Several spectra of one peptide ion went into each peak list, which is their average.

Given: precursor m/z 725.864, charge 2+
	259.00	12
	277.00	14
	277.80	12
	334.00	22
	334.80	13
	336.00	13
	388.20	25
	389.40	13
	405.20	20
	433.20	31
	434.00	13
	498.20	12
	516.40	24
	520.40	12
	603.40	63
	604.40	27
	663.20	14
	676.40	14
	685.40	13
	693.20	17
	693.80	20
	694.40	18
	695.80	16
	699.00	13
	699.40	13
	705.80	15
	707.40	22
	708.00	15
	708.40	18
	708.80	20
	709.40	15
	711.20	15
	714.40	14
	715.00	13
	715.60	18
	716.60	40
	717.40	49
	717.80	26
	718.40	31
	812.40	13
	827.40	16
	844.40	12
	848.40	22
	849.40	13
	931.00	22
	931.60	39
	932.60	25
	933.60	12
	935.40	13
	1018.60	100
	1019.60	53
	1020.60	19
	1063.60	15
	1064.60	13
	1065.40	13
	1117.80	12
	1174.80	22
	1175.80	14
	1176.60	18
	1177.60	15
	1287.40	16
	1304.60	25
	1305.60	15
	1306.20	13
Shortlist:
1) M(+15.99)EGVSSQLSQLQK | 99%
Modified residues: oxidation on M1; Formula: C59H103N17O23S; Matched intensity: 51%; Order taken from the database: M1-E2
Ion assignments: 277.00 is b2; 388.20 is y3; 405.20 is a4; 433.20 is b4; 516.40 is y4; 520.40 is b5; 603.40 is y5; 604.40 is y5 iso1; 699.40 is y6-NH3; 716.60 is y6; 844.40 is y7; 848.40 is b8; 849.40 is b8 iso1; 931.60 is y8; 932.60 is y8 iso1; 935.40 is b9; 1018.60 is y9; 1019.60 is y9 iso1; 1063.60 is b10; 1117.80 is y10; 1174.80 is y11; 1175.80 is y11 iso1; 1176.60 is b11; 1177.60 is b11 iso1; 1304.60 is b12; 1305.60 is b12 iso1

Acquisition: The sample analysed here came from Danio rerio. Fragmentation by CID. The fragment scans are low resolution (about ±0.5 m/z).